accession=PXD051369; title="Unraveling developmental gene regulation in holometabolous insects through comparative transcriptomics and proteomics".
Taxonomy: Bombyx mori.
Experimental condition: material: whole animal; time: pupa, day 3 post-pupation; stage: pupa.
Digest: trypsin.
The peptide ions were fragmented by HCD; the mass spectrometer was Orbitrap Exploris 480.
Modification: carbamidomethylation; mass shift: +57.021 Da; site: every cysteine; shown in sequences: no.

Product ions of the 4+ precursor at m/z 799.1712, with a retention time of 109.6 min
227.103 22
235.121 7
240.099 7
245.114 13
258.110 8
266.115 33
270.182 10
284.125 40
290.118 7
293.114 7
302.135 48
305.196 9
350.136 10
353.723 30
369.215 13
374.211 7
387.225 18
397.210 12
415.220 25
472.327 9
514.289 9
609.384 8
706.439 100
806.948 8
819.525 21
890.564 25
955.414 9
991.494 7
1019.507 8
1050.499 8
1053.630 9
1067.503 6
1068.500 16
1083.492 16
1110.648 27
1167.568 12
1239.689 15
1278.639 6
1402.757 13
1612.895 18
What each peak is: b2-H2O (227.10) | int. PH (235.12) | b2 (245.11) | int. GIV (270.18) | b3-H2O (284.13) | int. YE (293.11) | b3 (302.14) | y5++ (305.20) | int. YEG (350.14) | y6++ (353.72) | int. PIY (374.21) | a4 (387.23) | b4-H2O (397.21) | b4 (415.22) | y4 (472.33) | b5 (514.29) | y5 (609.38) | y6 (706.44) | y14++ (806.95) | y7 (819.53) | y8 (890.56) | y9 (1053.63) | y10 (1110.65) | y11 (1239.69) | y12 (1402.76) | y14 (1612.90)
Shortlist:
  (+42.01)-TTGIVLDSGDGVSHTVPIYEGYALPHAILR (40%)
Observed mass: 3192.656 Da